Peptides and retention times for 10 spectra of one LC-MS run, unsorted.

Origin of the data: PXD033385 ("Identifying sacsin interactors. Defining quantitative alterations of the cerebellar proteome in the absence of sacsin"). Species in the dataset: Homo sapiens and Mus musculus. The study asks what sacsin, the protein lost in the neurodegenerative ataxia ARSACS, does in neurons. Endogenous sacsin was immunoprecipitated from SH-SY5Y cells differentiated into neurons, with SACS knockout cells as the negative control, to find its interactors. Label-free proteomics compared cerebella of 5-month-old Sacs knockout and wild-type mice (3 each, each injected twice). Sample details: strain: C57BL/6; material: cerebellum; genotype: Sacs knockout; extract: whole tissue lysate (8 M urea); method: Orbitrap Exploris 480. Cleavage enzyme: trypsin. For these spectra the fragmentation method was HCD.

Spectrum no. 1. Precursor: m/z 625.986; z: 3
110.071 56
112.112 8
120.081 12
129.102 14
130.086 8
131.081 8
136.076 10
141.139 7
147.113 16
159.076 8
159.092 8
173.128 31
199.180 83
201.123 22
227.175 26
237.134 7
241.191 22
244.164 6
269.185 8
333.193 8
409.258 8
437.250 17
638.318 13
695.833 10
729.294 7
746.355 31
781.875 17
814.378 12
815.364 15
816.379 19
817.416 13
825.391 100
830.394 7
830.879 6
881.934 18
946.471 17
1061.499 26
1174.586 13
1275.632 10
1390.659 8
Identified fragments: 825.391 -> y14++, 199.180 -> a2, 173.128 -> int(LS-CO), 746.355 -> y12++, 227.175 -> b2, 1061.499 -> y8, 201.123 -> int(LS), 816.379 -> y14-H2O++, 881.934 -> y15++, 781.875 -> y13++, 946.471 -> y7, 147.113 -> y1, 129.102 -> y1-H2O, 1174.586 -> y9, 638.318 -> y10++, 695.833 -> y11++, 1275.632 -> y10, 159.076 -> int(SA), 131.081 -> int(SA-CO), 333.193 -> y2, 159.092 -> immonium W, 1390.659 -> y11, 130.086 -> y1-NH3
Proposed peptide: LLSATDTLDEAERQWK
ID confidence: secure
RT: 56.6 min

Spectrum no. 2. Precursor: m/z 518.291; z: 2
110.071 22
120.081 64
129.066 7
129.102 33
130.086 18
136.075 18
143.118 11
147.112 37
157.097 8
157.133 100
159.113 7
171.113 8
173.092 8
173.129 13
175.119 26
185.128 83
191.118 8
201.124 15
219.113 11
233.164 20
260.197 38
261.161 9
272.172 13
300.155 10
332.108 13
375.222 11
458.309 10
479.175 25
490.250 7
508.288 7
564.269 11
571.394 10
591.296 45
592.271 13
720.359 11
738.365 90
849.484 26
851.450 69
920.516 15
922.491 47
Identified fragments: 157.133 -> a2, 738.365 -> y6, 185.128 -> b2, 851.450 -> y7, 120.081 -> immonium F, 922.491 -> y8, 591.296 -> y5, 260.197 -> y2, 147.112 -> y1, 129.102 -> y1-H2O, 479.175 -> int(FTDD), 233.164 -> int(IF-CO), 130.086 -> y1-NH3, 332.108 -> int(TDD), 375.222 -> y3, 720.359 -> y6-H2O, 261.161 -> int(IF), 490.250 -> y4
Proposed peptide: LAIFTDDIK
ID confidence: secure
Probably co-isolated: LADYLVLAR, charge 2, m/z 517.30; its peaks: 175.119 -> y1, 300.155 -> b3, 458.309 -> y4, 571.394 -> y5, 849.484 -> y7, 920.516 -> y8
RT: 52.1 min

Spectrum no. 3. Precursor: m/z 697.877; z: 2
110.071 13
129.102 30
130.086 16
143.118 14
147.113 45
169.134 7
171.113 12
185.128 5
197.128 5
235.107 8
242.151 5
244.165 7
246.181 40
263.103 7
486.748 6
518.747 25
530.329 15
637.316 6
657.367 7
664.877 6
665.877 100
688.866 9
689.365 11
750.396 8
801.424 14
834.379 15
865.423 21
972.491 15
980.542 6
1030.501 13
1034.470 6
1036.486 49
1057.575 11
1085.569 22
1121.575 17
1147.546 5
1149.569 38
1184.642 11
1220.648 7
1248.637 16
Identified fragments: 665.877 -> prec-CH4SO++, 1036.486 -> b9, 147.113 -> y1, 246.181 -> y2, 1149.569 -> b10, 129.102 -> y1-H2O, 518.747 -> b9++, 1085.569 -> b10-CH4SO, 865.423 -> b7, 1121.575 -> a10, 130.086 -> y1-NH3, 1248.637 -> b11, 530.329 -> y5, 972.491 -> b9-CH4SO, 801.424 -> b7-CH4SO, 143.118 -> int(GI-CO), 171.113 -> int(GI), 689.365 -> prec-NH3++, 1184.642 -> b11-CH4SO, 688.866 -> prec-H2O++, 750.396 -> b6, 235.107 -> int(FS), 1220.648 -> a11, 637.316 -> b5
Proposed peptide: RFSM[+15.9949]VIDNGIVK
ID confidence: secure
RT: 45.1 min

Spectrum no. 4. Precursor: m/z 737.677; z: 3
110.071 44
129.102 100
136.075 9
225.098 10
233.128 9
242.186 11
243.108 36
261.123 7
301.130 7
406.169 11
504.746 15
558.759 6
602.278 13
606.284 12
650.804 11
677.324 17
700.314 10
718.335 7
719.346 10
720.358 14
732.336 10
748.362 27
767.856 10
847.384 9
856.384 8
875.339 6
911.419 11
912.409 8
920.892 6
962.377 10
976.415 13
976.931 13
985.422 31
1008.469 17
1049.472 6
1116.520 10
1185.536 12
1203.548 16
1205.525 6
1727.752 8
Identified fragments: 110.071 -> immonium H, 243.108 -> y2, 985.422 -> y17++, 748.362 -> y7, 677.324 -> y6, 1008.469 -> y9, 1203.548 -> b10, 504.746 -> y9++, 976.415 -> y17-H2O++, 602.278 -> b10++, 606.284 -> y5, 1185.536 -> b10-H2O, 242.186 -> b2, 650.804 -> b11++, 911.419 -> y8, 406.169 -> y3, 225.098 -> y2-H2O, 767.856 -> b13++, 732.336 -> b12++, 1116.520 -> b9, 136.075 -> immonium Y, 233.128 -> int(PY-CO), 847.384 -> y15-H2O++, 856.384 -> y15++, 261.123 -> int(PY), 301.130 -> int(YH), 558.759 -> b9++, 1049.472 -> y18++, 920.892 -> y16++
Proposed peptide: LKEESRDEESPYAASLYHS
ID confidence: secure
RT: 30.2 min

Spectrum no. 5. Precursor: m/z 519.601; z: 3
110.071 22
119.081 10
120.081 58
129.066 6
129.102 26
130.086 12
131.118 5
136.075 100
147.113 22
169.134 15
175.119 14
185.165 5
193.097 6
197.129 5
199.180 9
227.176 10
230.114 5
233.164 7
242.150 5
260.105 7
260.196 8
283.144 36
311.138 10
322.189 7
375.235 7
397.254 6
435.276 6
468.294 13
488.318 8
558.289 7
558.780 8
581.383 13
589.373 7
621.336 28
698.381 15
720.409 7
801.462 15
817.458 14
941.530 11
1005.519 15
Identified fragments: 136.075 -> immonium Y, 120.081 -> immonium F, 283.144 -> a2, 129.102 -> y1-H2O, 110.071 -> immonium H, 147.113 -> y1, 801.462 -> y7, 1005.519 -> y9, 468.294 -> y4, 581.383 -> y5, 130.086 -> y1-NH3, 311.138 -> b2, 558.780 -> y10-NH3++, 260.196 -> y2, 322.189 -> int(IAH), 397.254 -> y3, 242.150 -> int(LQ)
Proposed peptide: YFLQGM[+15.9949]GYIAHLK
ID confidence: secure
RT: 49.0 min

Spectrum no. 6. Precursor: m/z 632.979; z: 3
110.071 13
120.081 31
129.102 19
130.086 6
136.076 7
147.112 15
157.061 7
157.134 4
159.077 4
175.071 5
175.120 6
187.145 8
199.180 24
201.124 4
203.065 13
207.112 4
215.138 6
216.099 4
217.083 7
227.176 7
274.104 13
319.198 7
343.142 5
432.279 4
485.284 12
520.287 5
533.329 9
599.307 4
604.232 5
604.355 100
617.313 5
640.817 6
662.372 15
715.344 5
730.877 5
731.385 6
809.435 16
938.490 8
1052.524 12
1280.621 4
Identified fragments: 120.081 -> immonium F, 199.180 -> a2, 129.102 -> y1-H2O, 809.435 -> y7, 147.112 -> y1, 662.372 -> y6, 1052.524 -> y9, 533.329 -> y5, 938.490 -> y8, 187.145 -> int(TL-CO), 227.176 -> b2, 217.083 -> int(SE), 319.198 -> y3, 157.061 -> int(SS-H2O), 130.086 -> y1-NH3, 215.138 -> int(TL), 640.817 -> y11++, 175.071 -> int(SS), 617.313 -> b6, 343.142 -> int(PMN), 432.279 -> y4, 1280.621 -> y11, 201.124 -> y2-NH3, 599.307 -> b6-H2O
Proposed peptide: LISESSPMNEFETLTAK
ID confidence: secure
RT: 65.1 min

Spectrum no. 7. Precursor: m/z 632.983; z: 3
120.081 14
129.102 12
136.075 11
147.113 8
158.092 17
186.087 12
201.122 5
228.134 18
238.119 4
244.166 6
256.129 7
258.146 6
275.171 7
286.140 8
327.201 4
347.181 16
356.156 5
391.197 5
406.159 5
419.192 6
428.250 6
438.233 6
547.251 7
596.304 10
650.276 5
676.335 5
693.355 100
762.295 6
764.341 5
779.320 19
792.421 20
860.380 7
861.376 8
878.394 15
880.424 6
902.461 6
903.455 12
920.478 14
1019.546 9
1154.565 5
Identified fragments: 693.355 -> y6, 792.421 -> y7, 779.320 -> b7, 228.134 -> int(VQ), 158.092 -> a2, 347.181 -> y6++, 878.394 -> b8, 920.478 -> y8, 120.081 -> immonium F, 129.102 -> y1-H2O, 186.087 -> b2, 903.455 -> y8-NH3, 136.075 -> immonium Y, 596.304 -> y5, 1019.546 -> y9, 147.113 -> y1, 860.380 -> b8-H2O, 256.129 -> int(PSA), 275.171 -> y2, 547.251 -> int(PSAYQ), 762.295 -> b7-NH3, 438.233 -> y3, 419.192 -> int(PSAY), 902.461 -> y8-H2O, 258.146 -> y2-NH3, 650.276 -> b6, 406.159 -> int(FEE), 676.335 -> y6-NH3, 356.156 -> b4-H2O, 327.201 -> int(VVQ), 238.119 -> int(PSA-H2O)
Proposed peptide: NASTFEEVVQVPSAYQK
ID confidence: secure
RT: 53.5 min

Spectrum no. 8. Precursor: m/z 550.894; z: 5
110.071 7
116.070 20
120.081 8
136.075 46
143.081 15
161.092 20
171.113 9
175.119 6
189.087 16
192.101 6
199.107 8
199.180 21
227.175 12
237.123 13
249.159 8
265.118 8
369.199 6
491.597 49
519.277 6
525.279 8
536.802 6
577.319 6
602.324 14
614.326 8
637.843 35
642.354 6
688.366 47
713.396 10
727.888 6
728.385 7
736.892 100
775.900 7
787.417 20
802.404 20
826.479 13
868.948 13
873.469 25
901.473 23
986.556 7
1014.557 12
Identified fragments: 736.892 -> y13++, 491.597 -> y13+++, 688.366 -> b12++, 136.075 -> immonium Y, 637.843 -> y11++, 901.473 -> b8, 787.417 -> y14++, 802.404 -> b7, 161.092 -> a2, 189.087 -> b2, 602.324 -> y10++, 868.948 -> y15++, 237.123 -> int(YT-CO), 1014.557 -> b9, 171.113 -> int(TP-CO), 525.279 -> y14+++, 265.118 -> int(YT), 199.107 -> int(TP), 728.385 -> y13-NH3++, 986.556 -> a9, 110.071 -> immonium H, 727.888 -> y13-H2O++, 577.319 -> y5, 536.802 -> y9++, 175.119 -> y1
Proposed peptide: STSQRIEVLYTPTAMIRPEPAHPR
ID confidence: secure
RT: 43.9 min

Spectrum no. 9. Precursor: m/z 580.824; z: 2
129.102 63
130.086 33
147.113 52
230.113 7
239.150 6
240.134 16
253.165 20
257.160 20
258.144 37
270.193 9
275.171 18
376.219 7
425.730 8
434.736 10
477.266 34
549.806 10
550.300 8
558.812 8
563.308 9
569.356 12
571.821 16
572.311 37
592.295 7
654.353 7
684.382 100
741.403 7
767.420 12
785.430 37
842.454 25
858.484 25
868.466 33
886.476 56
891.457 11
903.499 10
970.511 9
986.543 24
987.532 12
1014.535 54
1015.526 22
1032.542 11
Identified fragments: 684.382 -> b5, 129.102 -> y1-H2O, 886.476 -> b7, 1014.535 -> b8, 147.113 -> y1, 258.144 -> y2-NH3, 572.311 -> prec-NH3++, 785.430 -> b6, 477.266 -> y4, 868.466 -> b7-H2O, 130.086 -> y1-NH3, 858.484 -> a7, 986.543 -> a8, 253.165 -> b2-NH3, 257.160 -> y2-H2O, 275.171 -> y2, 571.821 -> prec-H2O++, 569.356 -> b4, 767.420 -> b6-H2O, 891.457 -> y7, 434.736 -> b7-H2O++, 270.193 -> b2, 376.219 -> y3, 230.113 -> int(TQ), 592.295 -> y5
Proposed peptide: LRIWDTTQK
ID confidence: secure
RT: 31.6 min

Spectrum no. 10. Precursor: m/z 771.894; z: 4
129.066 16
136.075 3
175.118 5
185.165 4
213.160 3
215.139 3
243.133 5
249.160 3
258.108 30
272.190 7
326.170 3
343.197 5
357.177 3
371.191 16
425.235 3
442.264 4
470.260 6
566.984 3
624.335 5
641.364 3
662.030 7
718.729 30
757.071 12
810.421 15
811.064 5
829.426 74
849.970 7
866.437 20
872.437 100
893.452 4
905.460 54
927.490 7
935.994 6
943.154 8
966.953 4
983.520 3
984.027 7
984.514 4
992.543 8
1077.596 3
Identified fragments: 872.437 -> y23+++, 829.426 -> y22+++, 905.460 -> y24+++, 258.108 -> b3, 718.729 -> y19+++, 129.066 -> b2, 371.191 -> b4, 810.421 -> y21+++, 757.071 -> y20+++, 943.154 -> y25+++, 992.543 -> y17++, 662.030 -> y17+++, 272.190 -> y4++, 849.970 -> y14++, 927.490 -> y16-NH3++, 984.027 -> y17-NH3++, 935.994 -> y16++, 470.260 -> b5, 624.335 -> y16+++, 175.118 -> y1, 343.197 -> a4, 243.133 -> int(EL), 185.165 -> int(LV-CO), 442.264 -> a5, 566.984 -> y14+++, 641.364 -> y11++, 1077.596 -> y19++, 213.160 -> int(LV), 215.139 -> int(EL-CO)
Proposed peptide: GAELVEGC[+57.0215]DGILGDNFRPTQPLSDRVIR
ID confidence: secure
RT: 58.4 min